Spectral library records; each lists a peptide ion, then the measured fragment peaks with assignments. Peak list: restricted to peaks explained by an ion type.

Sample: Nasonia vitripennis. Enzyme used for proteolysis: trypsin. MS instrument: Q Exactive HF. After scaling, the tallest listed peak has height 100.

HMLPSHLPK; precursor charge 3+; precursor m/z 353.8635
74.060  9 "y1++" / 84.081  36 "imm. K-NH3" / 86.097  100 "imm. L/I" / 110.071  85 "imm. H" / 129.102  46 "y1-H2O"
130.086  25 "y1-NH3" / 147.113  34 "y1" / 244.165  22 "y2" / 247.658  9 "y4++" / 251.150  11 "int HL"
269.106  20 "b2" / 339.700  9 "y6++" / 343.164  10 "b6-H2O++" / 352.170  26 "b6++" / 357.249  9 "y3"
364.180  15 "b3-H2O" / 382.190  22 "b3" / 408.712  7 "b7++" / 435.234  7 "int LPSH" / 566.274  10 "b5"
678.393  7 "y6"
Probability correct: 99%

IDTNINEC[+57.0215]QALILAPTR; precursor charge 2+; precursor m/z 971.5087
175.119  10 "y1" / 216.098  16 "int TN" / 228.134  6 "int NI" / 229.117  16 "b2" / 313.114  5 "int DTN-H2O"
329.182  5 "int TNI" / 330.167  6 "b3" / 331.124  11 "int DTN" / 356.192  5 "y3-NH3" / 373.219  90 "y3"
416.215  6 "a4" / 426.197  13 "b4-H2O" / 427.186  5 "b4-NH3" / 444.204  21 "b4" / 444.255  61 "y4"
540.262  5 "b5-NH3" / 670.424  43 "y6" / 783.350  5 "b7-NH3" / 783.505  22 "y7" / 800.372  6 "b7"
854.542  20 "y8" / 962.986  5 "p-NH3++" / 982.604  20 "y9" / 1159.503  7 "b10" / 1253.655  5 "y11-H2O"
1271.677  31 "y11" / 1368.679  13 "y12-NH3" / 1385.720  100 "y12" / 1498.805  18 "y13"
Probability correct: 99%

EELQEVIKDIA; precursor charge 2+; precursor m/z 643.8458
101.071  39 "imm. Q" / 102.055  29 "a1" / 231.097  47 "a2" / 241.082  50 "b2-H2O" / 259.092  100 "b2"
354.166  44 "b3-H2O" / 357.216  32 "int IKD" / 371.190  35 "int ELQ" / 446.260  63 "y4" / 456.282  26 "int VIKD"
559.348  34 "y5" / 611.263  37 "b5-H2O" / 787.465  29 "y7" / 1066.542  46 "b9-H2O" / 1084.551  64 "b9"
Probability correct: 99%

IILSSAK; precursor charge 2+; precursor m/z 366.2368
84.081  12 "imm. K-NH3" / 86.097  100 "imm. L/I" / 129.102  13 "y1-H2O" / 130.086  4 "y1-NH3" / 147.112  10 "y1"
199.180  45 "a2" / 218.149  5 "y2" / 227.175  10 "b2" / 305.182  7 "y3" / 359.191  2 "int LSSA"
392.214  10 "y4" / 487.288  3 "y5-H2O" / 505.297  34 "y5" / 618.383  9 "y6"
Probability correct: 99%